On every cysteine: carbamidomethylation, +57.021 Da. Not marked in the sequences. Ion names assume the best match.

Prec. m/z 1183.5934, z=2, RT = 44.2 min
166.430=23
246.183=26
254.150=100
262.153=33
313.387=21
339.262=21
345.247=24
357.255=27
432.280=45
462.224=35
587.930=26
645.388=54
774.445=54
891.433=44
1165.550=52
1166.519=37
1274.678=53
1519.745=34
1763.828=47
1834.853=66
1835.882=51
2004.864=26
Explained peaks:
- 246.183: y2
- 345.247: y3
- 432.280: y4
- 645.388: y6
- 774.445: y7
- 1274.678: y11
- 1519.745: y13
- 1763.828: y15
- 1834.853: y16
- 254.150: b3-H2O
Best hit: GTLLFAEDNMNCLLENVSVVK
Match probability: 90%
Mods: only the fixed ones; Chemical formula: C102H168N26O34S2; Mass error: +2.7 ppm; Share of listed intensity explained: 56%; Backbone bonds with an ion: 9 of 20; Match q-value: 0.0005; Precursor neutral mass: 2365.172 Da; Residues whose order the peaks leave open: G1-F5, E7-D8, N9-M10, N11-L14, N16-V17, V20-K21

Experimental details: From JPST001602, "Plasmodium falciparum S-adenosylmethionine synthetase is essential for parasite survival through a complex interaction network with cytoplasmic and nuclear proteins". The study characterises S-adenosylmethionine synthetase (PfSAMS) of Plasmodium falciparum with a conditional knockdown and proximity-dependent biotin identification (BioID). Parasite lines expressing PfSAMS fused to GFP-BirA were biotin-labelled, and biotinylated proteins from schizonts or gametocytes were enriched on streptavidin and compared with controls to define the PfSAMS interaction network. The sample: organism: Plasmodium falciparum; strain: NF54; extract: streptavidin pull-down of biotinylated proteins; method: nanoLC-MS/MS Orbitrap Exploris 480 DDA positive mode. The proteins had been digested by trypsin. Fragmentation was done with HCD.